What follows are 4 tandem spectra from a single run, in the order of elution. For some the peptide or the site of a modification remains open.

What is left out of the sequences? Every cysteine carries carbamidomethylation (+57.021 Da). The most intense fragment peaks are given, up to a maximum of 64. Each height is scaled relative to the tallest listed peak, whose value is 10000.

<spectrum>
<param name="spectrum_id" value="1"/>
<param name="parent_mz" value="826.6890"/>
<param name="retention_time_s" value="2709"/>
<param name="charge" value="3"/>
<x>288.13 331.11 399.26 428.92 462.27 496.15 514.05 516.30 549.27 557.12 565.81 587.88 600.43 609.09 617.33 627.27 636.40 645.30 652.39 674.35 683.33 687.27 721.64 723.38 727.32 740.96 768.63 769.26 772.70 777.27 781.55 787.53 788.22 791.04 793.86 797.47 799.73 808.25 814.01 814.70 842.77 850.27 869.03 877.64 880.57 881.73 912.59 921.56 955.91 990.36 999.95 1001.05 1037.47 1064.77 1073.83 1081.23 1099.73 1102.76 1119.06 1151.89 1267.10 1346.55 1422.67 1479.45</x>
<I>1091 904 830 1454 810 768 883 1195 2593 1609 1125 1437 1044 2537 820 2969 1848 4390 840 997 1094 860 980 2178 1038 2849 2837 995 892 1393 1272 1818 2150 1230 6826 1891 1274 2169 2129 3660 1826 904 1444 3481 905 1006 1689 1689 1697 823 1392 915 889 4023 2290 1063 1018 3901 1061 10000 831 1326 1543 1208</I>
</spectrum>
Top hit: S[Phospho]EGSGGGAAAGGAAGGGLGGGFASSSMGVR via the M+1 peak, moderate; alternatively SEGS[Phospho]GGGAAAGGAAGGGLGGGFASSSMGVR via the M+1 peak, very low
Species: Mus musculus
Peak assignments (first sequence):
331.11	y3
462.27	y4
549.27	y5
636.40	y6
674.35	b18-H2O++
683.33	b8 or b18++
723.38	y7
727.32	b10-H3PO4
793.86	parent-H3PO4+++
842.77	b22++
869.03	b23-H2O++
877.64	b23++
912.59	b24-H2O++ or b13-H3PO4
921.56	b24++
955.91	b25-H2O++
990.36	y25++
1037.47	y11-H2O
1064.77	b27-H2O++
1073.83	b27++
1081.23	b14
1102.76	b28++
1151.89	b29++
1422.67	b19
1479.45	b20

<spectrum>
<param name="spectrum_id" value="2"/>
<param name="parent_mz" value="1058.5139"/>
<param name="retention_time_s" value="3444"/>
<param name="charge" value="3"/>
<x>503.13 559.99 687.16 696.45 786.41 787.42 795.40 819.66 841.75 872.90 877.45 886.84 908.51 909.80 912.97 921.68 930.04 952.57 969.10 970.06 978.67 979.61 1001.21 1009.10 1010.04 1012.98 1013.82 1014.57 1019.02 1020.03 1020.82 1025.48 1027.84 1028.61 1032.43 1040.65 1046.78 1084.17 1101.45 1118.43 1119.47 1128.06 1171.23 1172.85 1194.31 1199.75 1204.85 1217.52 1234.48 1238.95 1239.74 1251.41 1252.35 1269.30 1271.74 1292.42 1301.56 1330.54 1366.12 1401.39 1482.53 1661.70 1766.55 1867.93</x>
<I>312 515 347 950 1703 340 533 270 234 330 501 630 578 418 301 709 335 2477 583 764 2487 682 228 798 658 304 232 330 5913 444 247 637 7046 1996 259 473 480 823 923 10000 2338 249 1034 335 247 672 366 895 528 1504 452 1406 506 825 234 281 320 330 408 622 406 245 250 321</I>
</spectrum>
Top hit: S[Phospho]VSEINSDDELPGKGYALVPIIVS[Phospho]PSTPK via the M+1 peak, very low; alternatively S[Phospho]VSEINSDDELPGKGYALVPIIVSPST[Phospho]PK via the M+1 peak, very low; alternatively SVS[Phospho]EINSDDELPGKGYALVPIIVS[Phospho]PSTPK via the M+1 peak, very low; alternatively SVS[Phospho]EINSDDELPGKGYALVPIIVSPST[Phospho]PK via the M+1 peak, very low
Peak assignments (first sequence):
696.45	y6
795.40	y7
872.90	b17-H3PO4++
908.51	y8
921.68	b17++
952.57	y18++
978.67	b18++ or b19-H3PO4++
1019.02	b19-H2O++
1027.84	b19++
1084.17	b21-H3PO4++
1101.45	y10-NH3
1118.43	y10
1171.23	b11-H3PO4
1217.52	y11
1238.95	b23++
1251.41	b11-H2O
1269.30	b11
1330.54	y12

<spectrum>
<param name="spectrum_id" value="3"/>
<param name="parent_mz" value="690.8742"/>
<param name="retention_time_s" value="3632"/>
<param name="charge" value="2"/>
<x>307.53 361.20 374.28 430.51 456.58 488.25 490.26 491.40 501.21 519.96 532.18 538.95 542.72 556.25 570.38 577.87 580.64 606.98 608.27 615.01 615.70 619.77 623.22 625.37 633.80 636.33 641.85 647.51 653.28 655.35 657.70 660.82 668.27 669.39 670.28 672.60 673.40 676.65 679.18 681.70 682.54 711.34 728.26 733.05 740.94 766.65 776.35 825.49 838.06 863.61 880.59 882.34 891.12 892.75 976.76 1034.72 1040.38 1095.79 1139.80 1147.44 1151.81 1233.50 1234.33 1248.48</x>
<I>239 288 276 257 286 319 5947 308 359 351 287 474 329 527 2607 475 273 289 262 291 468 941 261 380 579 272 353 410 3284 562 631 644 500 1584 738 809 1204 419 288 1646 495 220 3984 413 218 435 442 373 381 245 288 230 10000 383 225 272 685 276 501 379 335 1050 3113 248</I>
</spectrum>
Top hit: [Carbamyl]-VVVCNLYPFVK, high
Calculated mass: 1379.7271 Da
Bond coverage: 7 of 10
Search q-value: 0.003
Species: Mus musculus
Residues whose order the peaks leave open: N5-L6, P8-V10
Peak assignments:
490.26	y4
491.40	y4 13C
501.21	b4
570.38	y9++
619.77	y10++
636.33	y5-NH3
653.28	y5
681.70	parent-H2O++
711.34	b6-NH3
728.26	b6
891.12	b7
1040.38	y8
1234.33	b10

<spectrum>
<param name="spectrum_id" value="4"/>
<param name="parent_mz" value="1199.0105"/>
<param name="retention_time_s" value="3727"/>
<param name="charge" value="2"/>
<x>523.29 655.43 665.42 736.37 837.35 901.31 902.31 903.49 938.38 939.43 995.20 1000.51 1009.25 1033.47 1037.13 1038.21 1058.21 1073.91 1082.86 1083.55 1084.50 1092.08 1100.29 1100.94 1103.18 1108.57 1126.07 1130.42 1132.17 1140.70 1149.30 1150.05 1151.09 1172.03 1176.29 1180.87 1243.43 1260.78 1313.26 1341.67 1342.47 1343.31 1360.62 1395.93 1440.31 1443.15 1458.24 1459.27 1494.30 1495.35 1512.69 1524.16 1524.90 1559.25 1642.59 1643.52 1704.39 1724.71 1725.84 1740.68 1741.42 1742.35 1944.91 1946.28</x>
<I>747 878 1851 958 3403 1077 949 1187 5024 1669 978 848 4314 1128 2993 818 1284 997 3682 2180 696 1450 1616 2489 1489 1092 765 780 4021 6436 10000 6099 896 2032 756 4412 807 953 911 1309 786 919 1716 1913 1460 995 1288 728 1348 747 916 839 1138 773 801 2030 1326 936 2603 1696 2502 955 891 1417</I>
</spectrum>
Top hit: S[Phospho]GSAASMAEEEASAVTTAAAQFTK via the M+1 peak, low; alternatively SGSAAS[Phospho]MAEEEASAVTTAAAQFTK via the M+1 peak, very low; alternatively SGS[Phospho]AASMAEEEASAVTTAAAQFTK via the M+1 peak, very low
Species: Mus musculus
Peak assignments (first sequence):
523.29	y4
665.42	y6
736.37	y7
837.35	y8
938.38	y9
939.43	y9 13C
1103.18	b12-H3PO4
1108.57	y11
1130.42	b11
1149.30	parent-H3PO4++
1360.62	b15-H3PO4
1440.31	b15-H2O
1458.24	b15
1459.27	b15 13C
1524.90	y15
1559.25	b16
1642.59	b17-H2O
1724.71	y17

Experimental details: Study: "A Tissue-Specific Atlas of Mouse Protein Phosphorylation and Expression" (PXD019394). In terms of species, the sample is from Mus musculus. Experimental condition: run type: fraction series; material: testis; extract: phosphopeptides, SCX-IMAC enrichment; fraction: 3. The protease here was trypsin. MS/MS on LTQ Orbitrap, fragmentation by CID. MS2 resolution: low (0.5 m/z tolerance).